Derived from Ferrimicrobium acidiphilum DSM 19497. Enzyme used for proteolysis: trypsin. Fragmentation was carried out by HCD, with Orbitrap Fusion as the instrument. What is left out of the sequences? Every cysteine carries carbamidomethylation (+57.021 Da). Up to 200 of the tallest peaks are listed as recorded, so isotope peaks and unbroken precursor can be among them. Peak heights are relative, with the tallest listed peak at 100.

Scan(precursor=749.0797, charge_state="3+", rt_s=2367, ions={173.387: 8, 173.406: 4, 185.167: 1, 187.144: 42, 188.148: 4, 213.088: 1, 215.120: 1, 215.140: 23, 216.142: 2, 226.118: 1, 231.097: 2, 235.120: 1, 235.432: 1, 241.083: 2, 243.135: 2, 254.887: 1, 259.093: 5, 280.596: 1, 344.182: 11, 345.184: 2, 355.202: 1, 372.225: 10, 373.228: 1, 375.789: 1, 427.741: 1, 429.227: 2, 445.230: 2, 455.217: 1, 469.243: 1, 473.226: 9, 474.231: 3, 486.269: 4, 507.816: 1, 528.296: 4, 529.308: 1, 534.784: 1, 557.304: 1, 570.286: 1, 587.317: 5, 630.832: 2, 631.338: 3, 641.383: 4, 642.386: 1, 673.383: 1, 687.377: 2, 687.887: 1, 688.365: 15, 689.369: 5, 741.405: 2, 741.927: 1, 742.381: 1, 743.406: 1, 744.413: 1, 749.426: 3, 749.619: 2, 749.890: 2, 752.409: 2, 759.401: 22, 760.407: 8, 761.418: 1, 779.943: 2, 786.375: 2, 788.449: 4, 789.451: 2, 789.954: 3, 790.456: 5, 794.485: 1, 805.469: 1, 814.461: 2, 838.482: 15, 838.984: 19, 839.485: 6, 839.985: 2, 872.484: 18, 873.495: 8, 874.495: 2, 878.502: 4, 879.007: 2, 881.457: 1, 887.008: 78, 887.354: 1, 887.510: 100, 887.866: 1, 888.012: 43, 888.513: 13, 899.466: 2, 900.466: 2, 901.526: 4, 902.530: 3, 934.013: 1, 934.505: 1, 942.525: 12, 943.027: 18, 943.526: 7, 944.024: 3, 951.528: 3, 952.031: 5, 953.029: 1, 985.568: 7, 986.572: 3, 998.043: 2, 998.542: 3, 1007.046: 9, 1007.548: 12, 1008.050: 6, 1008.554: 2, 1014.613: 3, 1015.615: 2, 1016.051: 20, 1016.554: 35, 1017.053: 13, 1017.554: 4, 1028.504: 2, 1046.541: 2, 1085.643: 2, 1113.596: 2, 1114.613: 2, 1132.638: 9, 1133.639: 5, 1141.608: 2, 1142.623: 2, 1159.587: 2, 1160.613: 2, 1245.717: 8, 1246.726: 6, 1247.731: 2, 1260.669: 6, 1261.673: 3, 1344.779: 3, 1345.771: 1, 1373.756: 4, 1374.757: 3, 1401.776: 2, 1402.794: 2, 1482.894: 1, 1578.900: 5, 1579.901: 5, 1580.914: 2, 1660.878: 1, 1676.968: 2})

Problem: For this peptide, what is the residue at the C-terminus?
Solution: It is lysine (K).

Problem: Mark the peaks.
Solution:
ion	m/z
y16²⁺ M+1	887.510
y16²⁺	887.008
y16²⁺ M+2	888.012
a2	187.144
y18²⁺ M+1	1016.554
b2	215.140
y7	759.401
y18²⁺	1016.051
y15²⁺ M+1	838.984
y8	872.484
y17-H2O²⁺ M+1	943.027
y15²⁺	838.482
y6	688.365
y18²⁺ M+2	1017.053
y16²⁺ M+3	888.513
y17-H2O²⁺	942.525
y18-NH3²⁺	1007.548
b3	344.182
y3	372.225
y10	1132.638
b4	473.226
y18-H2O²⁺	1007.046
y7 M+1	760.407
y11	1245.717
y8 M+1	873.495
y17-H2O²⁺ M+2	943.526
y9	985.568
y15²⁺ M+2	839.485
y18-NH3²⁺ M+1	1008.050
y11 M+1	1246.726
b11	1260.669
y14	1578.900
int(EE)	259.093
y5	587.317
y6 M+1	689.369
y17²⁺ M+1	952.031
y14²⁺ M+1	790.456
y10 M+1	1133.639
y14 M+1	1579.901
y16-NH3²⁺	878.502
y4	486.269
y18²⁺ M+3	1017.554
int(PPPHVI)	641.383
a2 M+1	188.148
int(PPPHV)	528.296
b12	1373.756
y12	1344.779
y14²⁺	789.954
b12 M+1	1374.757
y17²⁺	951.528
b11 M+1	1261.673
y9 M+1	986.572
b11²⁺ M+1	631.338
y17-H2O²⁺ M+3	944.024
b4 M+1	474.231
a4	445.230
b2 M+1	216.142
int(LE)	243.135
b10	1113.596
y16-NH3²⁺ M+1	879.007
y15²⁺ M+3	839.985
y11 M+2	1247.731
b12²⁺	687.377
int(EE-H2O)	241.083
int(EE-CO)	231.097
y18-NH3²⁺ M+2	1008.554
b11²⁺	630.832
b3 M+1	345.184
y8 M+2	874.495
y14 M+2	1580.914
int(PPPH)	429.227
y4-NH3	469.243
int(PQ)	226.118
y3 M+1	373.228
int(PPPHVI) M+1	642.386
b4-H2O	455.217
b10²⁺	557.304
y8-H2O²⁺	427.741
int(PH)	235.120
p-NH3³⁺	743.406
y7-NH3	742.381
y3-NH3	355.202

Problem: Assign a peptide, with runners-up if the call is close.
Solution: TLEEPPPHVIFILATTNPQK
How sure: 99%

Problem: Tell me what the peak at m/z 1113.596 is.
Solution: m/z: 1113.596 | Ion: b10 | Description: the first 10 residues (TLEEPPPHVI), charge 1+

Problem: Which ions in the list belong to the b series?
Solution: b2, b3, b4, b10, b11 and b12.